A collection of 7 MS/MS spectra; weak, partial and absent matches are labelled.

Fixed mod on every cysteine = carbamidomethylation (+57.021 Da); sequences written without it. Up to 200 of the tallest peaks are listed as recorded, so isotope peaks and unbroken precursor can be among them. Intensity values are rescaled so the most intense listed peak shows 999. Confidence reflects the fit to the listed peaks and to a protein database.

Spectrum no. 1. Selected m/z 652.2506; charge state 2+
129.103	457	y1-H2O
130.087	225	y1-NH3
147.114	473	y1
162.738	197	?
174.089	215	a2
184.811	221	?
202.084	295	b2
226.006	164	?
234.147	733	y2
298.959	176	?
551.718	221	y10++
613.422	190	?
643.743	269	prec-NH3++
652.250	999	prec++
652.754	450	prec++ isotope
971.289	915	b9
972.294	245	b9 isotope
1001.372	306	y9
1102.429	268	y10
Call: NSTGDDEDDVSK plus a sodium ion in place of a proton (+21.982 Da), site not determined
Probability correct: 0.40
Runners-up: another sequence or form 0.60

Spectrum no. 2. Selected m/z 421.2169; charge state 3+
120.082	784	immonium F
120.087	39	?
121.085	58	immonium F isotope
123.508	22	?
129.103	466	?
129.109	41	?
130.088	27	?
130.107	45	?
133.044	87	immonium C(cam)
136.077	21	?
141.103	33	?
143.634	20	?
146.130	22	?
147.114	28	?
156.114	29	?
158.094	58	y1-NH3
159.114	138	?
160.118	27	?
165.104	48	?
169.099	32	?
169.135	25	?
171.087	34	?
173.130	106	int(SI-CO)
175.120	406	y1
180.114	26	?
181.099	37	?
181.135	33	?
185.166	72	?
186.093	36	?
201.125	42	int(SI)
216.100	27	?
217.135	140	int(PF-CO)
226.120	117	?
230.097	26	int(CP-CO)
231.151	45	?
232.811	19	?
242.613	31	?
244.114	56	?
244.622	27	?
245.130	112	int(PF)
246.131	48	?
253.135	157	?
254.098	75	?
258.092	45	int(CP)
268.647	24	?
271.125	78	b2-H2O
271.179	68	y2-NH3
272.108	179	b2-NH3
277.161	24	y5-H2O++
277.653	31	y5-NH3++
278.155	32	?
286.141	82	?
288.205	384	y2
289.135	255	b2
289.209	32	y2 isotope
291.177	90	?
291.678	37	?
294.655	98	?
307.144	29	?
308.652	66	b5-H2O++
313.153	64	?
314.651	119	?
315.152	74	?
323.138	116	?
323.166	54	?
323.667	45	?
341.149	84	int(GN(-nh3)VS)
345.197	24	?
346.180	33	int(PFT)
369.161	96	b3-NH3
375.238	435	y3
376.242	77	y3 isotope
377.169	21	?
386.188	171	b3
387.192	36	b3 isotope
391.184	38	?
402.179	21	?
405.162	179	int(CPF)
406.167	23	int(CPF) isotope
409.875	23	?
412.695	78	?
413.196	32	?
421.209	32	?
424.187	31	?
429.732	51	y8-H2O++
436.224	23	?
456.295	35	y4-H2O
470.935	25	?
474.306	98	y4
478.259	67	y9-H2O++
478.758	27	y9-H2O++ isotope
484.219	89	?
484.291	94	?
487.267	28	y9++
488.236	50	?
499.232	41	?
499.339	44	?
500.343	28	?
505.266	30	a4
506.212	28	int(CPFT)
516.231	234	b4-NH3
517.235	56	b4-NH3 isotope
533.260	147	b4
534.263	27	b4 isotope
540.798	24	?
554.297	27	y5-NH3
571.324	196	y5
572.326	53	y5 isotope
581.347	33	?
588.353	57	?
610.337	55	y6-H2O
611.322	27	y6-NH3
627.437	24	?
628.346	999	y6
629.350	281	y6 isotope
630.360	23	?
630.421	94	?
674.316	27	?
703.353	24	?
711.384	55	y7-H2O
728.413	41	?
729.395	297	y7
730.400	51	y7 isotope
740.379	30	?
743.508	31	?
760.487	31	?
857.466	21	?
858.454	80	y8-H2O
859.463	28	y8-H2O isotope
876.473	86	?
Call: KCPFTGN(-nh3)VSIR
Probability correct: 0.75
Runners-up: another sequence or form 0.25

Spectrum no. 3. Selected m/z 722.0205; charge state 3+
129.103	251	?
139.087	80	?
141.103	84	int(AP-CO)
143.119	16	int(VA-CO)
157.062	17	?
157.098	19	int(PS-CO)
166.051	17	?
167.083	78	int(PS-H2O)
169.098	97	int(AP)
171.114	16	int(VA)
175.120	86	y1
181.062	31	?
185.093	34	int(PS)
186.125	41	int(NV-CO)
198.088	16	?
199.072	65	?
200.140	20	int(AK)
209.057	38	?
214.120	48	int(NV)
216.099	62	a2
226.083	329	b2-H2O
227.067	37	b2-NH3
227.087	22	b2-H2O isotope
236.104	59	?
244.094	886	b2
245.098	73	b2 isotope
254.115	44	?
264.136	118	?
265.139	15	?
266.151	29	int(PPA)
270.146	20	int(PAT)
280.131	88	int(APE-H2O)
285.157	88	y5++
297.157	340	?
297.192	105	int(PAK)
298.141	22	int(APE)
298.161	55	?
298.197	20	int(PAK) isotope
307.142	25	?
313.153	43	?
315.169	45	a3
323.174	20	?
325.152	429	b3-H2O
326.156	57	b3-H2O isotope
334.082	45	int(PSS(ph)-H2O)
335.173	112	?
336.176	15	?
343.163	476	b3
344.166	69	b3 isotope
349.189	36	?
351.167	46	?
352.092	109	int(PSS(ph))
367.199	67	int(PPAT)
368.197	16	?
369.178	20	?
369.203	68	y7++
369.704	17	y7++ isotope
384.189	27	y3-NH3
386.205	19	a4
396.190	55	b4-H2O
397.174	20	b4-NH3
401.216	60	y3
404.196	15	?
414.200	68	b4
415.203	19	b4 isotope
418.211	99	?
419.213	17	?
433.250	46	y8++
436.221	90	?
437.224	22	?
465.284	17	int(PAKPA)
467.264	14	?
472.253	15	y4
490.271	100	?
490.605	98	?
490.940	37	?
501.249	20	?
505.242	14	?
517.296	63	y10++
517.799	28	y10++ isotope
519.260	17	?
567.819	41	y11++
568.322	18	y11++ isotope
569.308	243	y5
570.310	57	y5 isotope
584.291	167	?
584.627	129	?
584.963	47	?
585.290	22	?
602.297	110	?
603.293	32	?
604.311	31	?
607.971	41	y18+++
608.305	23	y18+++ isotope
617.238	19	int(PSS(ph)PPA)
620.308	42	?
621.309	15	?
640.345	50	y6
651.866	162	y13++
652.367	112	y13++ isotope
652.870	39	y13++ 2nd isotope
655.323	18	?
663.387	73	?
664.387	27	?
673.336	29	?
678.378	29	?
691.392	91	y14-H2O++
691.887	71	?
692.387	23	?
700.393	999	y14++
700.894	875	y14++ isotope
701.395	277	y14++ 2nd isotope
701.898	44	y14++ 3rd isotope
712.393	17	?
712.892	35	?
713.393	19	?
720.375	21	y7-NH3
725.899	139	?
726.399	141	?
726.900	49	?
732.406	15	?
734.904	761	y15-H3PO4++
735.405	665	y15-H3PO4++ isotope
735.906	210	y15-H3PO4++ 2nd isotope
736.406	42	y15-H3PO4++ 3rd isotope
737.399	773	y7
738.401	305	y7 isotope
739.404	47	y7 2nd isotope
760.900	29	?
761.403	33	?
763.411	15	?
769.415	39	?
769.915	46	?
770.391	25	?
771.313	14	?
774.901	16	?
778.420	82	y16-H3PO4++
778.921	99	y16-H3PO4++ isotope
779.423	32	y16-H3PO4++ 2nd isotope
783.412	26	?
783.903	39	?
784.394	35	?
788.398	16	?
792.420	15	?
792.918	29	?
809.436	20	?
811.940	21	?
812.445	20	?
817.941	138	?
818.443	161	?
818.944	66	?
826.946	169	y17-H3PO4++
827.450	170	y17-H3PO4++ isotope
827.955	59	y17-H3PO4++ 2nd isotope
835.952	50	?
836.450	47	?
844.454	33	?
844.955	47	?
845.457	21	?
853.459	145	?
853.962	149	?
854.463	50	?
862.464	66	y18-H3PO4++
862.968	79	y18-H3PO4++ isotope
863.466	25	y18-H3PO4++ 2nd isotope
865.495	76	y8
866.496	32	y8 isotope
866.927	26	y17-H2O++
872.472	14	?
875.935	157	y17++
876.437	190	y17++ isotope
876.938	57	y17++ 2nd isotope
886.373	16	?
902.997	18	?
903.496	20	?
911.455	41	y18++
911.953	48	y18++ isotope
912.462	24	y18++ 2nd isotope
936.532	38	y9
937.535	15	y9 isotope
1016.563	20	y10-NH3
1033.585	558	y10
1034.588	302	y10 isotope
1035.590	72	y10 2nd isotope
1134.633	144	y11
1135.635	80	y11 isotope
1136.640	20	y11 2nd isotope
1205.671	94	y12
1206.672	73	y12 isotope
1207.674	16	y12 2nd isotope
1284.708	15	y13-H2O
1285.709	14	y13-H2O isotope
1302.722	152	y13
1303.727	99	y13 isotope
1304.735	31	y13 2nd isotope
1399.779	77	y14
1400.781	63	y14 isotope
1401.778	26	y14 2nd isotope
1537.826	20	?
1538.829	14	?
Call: ENVAPSS(ph)PPATPAKPAPAPER
Probability correct: 0.98
Organism: Trichoplusia ni

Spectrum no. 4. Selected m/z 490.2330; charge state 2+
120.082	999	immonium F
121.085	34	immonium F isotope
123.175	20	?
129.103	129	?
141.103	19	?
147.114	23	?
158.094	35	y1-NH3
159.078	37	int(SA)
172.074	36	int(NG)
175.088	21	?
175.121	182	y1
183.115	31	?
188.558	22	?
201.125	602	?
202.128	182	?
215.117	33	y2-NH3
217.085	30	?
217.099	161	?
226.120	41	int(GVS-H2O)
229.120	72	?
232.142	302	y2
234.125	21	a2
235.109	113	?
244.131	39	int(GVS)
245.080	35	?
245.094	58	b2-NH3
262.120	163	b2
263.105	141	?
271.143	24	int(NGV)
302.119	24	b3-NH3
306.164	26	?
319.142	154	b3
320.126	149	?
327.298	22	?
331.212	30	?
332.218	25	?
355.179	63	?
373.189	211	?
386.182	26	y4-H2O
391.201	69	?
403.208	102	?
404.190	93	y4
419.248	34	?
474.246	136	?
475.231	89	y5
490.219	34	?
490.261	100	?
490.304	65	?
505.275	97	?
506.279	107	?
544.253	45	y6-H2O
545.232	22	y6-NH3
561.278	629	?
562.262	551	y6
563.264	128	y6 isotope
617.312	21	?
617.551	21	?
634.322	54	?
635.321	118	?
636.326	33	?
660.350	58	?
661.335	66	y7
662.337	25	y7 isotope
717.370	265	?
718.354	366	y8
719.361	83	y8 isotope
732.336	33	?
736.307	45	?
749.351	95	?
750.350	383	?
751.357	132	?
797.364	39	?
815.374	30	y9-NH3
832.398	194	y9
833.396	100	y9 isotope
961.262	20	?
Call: FNGVSAGN(deam)GR
Probability correct: 0.75
Runners-up: FN(deam)GVSAGNGR 0.10; another sequence or form 0.15
The site of the modification is ambiguous.
Organism: Trichoplusia ni

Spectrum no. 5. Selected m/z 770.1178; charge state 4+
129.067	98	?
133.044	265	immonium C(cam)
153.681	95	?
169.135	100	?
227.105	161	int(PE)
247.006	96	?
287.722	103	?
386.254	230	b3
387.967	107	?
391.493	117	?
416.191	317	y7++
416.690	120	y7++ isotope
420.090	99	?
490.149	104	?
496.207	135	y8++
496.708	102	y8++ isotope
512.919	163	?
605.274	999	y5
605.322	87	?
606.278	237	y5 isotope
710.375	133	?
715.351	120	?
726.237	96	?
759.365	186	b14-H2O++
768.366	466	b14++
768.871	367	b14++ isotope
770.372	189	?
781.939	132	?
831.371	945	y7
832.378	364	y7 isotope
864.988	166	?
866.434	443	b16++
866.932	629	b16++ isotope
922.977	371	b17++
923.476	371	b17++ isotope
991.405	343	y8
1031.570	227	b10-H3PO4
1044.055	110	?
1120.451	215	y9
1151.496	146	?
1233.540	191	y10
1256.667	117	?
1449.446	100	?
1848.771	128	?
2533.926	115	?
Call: TKRPPPTPSS(ph)PPPDPVLLECPEPNCSK
Probability correct: 0.50
Runners-up: TKRPPPT(ph)PSSPPPDPVLLECPEPNCSK 0.25; TKRPPPTPS(ph)SPPPDPVLLECPEPNCSK 0.15; another sequence or form 0.10
The site of the modification is ambiguous.
Organism: Trichoplusia ni

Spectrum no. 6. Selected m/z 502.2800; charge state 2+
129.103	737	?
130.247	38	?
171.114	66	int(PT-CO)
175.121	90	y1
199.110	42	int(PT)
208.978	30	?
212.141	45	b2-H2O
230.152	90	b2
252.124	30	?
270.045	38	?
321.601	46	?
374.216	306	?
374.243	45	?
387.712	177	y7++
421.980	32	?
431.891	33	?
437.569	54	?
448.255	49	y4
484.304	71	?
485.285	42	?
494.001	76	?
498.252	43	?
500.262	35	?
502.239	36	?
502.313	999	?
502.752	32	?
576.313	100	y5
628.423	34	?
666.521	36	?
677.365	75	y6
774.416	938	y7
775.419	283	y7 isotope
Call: TKPTQSSVR
Probability correct: 0.99
Organism: Trichoplusia ni

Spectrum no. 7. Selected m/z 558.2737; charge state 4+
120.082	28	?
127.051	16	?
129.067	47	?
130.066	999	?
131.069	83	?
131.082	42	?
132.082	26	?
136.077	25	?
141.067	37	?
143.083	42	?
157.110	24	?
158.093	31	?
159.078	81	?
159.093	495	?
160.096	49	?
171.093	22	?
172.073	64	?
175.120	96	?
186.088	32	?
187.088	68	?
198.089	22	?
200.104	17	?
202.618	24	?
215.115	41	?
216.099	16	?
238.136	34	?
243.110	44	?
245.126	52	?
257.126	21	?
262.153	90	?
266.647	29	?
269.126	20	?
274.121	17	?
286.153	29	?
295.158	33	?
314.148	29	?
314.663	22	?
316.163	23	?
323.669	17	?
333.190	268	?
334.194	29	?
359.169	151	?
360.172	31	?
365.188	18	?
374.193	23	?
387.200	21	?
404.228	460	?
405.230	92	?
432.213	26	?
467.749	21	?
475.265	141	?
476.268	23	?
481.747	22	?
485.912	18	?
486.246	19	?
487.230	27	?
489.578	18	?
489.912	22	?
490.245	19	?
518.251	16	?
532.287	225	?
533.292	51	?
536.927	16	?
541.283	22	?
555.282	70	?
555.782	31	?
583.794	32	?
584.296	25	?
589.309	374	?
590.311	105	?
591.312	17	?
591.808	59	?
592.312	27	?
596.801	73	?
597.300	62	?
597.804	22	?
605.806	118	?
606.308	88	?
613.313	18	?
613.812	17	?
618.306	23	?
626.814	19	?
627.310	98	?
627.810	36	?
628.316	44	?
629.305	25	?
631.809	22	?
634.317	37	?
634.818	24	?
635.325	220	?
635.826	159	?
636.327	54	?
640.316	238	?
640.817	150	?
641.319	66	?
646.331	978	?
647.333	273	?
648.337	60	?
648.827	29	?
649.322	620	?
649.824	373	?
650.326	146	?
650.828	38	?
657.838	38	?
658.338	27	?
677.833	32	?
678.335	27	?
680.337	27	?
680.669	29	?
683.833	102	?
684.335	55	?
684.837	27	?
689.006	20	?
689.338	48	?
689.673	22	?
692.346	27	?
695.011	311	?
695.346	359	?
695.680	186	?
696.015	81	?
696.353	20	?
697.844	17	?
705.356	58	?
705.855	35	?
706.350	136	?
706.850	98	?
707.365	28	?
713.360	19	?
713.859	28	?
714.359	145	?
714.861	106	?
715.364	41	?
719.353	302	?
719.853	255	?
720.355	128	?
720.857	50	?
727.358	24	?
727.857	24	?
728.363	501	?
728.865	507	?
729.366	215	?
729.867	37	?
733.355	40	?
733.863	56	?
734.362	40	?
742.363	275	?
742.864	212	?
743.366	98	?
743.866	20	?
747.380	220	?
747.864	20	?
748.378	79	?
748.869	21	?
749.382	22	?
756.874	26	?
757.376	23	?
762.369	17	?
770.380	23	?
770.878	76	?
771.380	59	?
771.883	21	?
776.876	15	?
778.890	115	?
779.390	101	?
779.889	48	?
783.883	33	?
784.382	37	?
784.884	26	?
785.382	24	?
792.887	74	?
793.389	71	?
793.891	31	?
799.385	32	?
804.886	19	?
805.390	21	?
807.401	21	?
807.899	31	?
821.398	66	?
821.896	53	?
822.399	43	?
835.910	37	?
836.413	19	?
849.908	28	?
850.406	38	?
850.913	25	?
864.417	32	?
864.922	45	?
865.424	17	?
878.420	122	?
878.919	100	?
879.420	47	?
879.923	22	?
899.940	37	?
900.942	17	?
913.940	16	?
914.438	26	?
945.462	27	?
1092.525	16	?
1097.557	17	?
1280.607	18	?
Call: no peptide assigned

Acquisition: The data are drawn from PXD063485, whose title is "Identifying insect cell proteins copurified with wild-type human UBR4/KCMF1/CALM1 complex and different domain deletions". Sampled organism(s): Trichoplusia ni. The sample: strain: High Five cells; material: purified recombinant human UBR4/KCMF1/CALM1 complex with copurified insect proteins; extract: HisTrap affinity and size-exclusion purification. Protein cleavage by trypsin. The fragmentation method was HCD, and the measurements were made on Orbitrap Exploris 480.